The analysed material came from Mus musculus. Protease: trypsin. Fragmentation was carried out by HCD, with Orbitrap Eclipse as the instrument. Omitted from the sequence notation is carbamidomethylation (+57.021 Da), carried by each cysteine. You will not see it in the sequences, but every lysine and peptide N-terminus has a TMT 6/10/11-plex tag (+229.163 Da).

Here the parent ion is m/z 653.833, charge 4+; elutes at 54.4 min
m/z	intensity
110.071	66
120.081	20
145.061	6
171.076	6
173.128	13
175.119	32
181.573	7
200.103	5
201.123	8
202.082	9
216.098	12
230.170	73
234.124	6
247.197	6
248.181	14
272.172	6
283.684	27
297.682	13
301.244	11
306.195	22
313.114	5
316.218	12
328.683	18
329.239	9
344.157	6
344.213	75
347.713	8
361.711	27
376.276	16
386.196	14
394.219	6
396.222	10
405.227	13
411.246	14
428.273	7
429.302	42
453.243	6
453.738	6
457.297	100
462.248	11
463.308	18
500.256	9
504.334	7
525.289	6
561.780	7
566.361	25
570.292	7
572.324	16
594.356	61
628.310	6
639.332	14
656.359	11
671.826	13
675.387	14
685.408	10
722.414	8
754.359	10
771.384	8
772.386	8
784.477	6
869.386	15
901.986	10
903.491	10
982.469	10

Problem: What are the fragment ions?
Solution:
ion	m/z
y1 +R	175.119
y3 +PR	428.273
y5 +NN	656.359
y5++	328.683
y6 +D	771.384
y6++	386.196
y8++ +ID	500.256
y11++ +GAQ	628.310
y12++ +S	671.826
b1 +N	344.213
b2 +L	457.297
b3 +H	594.356
b3++	297.682
b4 +Q	722.414
b4++	361.711
b5++ +S	405.227
b6++ +N	462.248
y3-NH3	411.246
y4-NH3	525.289
y5-NH3	639.332
y6-NH3	754.359
y7-NH3	869.386
y8-NH3	982.469
b5-H2O++	396.222
b6-H2O++	453.243
b6-NH3++	453.738
b8-H2O++	570.292
a1	316.218
a2	429.302
a3	566.361
int. SG	145.061
int. SL-CO	173.128
int. AQ	200.103
int. SL	201.123
int. SN	202.082
int. QS	216.098
int. SGAQ	344.157
Imm-H	110.071
Imm-F	120.081
whole tag	230.170

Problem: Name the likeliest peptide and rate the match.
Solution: NLHQSNFSLSGAQIDDNNPRR
Probability: 0.99
Likely also present: VNEIVETNRPDSK, charge 3, m/z 653.70; its peaks: y1 376.276, y2 463.308, b3 572.324, y4 675.387, b4 685.408, b5 784.477